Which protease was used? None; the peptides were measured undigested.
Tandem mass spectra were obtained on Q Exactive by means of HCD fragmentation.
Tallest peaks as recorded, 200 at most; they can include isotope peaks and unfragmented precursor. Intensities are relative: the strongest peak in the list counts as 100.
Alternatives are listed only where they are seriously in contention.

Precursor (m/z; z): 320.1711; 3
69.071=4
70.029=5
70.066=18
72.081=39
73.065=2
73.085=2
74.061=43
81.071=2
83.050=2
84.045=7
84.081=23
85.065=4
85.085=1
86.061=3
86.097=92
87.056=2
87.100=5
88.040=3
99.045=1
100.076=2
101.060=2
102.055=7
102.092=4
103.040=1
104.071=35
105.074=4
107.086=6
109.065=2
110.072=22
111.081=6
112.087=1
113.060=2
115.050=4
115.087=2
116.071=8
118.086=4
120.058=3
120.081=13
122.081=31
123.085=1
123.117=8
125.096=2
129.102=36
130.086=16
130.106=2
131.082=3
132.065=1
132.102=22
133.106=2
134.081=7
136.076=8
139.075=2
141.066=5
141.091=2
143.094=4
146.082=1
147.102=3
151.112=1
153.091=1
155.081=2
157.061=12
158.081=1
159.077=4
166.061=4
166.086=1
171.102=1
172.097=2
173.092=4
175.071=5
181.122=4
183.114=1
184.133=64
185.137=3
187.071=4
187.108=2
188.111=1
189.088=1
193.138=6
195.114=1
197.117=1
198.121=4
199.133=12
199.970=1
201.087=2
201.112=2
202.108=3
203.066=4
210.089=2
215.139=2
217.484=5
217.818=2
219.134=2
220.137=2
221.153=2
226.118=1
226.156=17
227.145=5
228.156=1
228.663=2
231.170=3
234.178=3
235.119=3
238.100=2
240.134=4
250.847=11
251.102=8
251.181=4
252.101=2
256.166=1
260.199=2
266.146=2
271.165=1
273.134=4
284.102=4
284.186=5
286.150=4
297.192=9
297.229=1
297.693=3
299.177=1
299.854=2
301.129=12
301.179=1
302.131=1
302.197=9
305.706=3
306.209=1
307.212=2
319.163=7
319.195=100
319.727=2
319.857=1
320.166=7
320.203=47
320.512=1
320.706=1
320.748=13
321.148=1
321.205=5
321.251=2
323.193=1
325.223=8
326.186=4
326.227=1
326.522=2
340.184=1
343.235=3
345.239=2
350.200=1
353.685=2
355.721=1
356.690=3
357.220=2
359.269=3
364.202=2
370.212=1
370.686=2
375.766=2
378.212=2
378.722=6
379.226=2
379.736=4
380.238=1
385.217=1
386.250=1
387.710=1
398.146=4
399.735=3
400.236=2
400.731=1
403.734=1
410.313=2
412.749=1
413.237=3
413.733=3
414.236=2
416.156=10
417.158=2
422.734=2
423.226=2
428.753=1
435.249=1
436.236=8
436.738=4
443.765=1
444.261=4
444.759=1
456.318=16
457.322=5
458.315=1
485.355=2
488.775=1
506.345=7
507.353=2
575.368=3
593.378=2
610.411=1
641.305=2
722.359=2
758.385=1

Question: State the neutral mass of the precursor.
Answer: 957.491 Da, found by subtracting 1.00728 from the m/z and multiplying the difference by 3.

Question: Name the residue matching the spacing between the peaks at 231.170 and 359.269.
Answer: That is a gap of 128.099, so it matches lysine (K) (residue mass 128.095).

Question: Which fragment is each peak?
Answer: 132.102 = y(1), 231.170 = y(2), 359.269 = y(3), 456.318 = y(4), 228.663 = y(4) 2+, 593.378 = y(5), 297.192 = y(5) 2+, 378.722 = y(6) 2+, 436.236 = y(7) 2+, 203.066 = b(2), 370.212 = y(6)-NH3 2+, 175.071 = a(2), 325.223 = internal PKV, 416.156 = internal DYH, 70.066 = Imm-P, 72.081 = Imm-V, 84.081 = Imm-K-NH3, 86.097 = Imm-L/I, 88.040 = Imm-D, 110.072 = Imm-H, 136.076 = Imm-Y, 73.085 = Imm-V isotope, 85.085 = Imm-K-NH3 isotope, 87.100 = Imm-L/I isotope, 133.106 = y(1) isotope, 297.693 = y(5) 2+ isotope, 326.227 = internal PKV isotope, 379.226 = y(6) 2+ isotope, 417.158 = internal DYH isotope, 436.738 = y(7) 2+ isotope, 457.322 = y(4) isotope

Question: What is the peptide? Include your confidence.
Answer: SDYHPKVL (prob. 99%)

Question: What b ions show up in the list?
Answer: b2.

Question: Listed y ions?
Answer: y1, y2, y3, y4, y5, y6 and y7.

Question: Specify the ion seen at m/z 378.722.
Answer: The m/z 378.722 peak is y(6) 2+, meaning the last 6 residues (YHPKVL), charge 2+.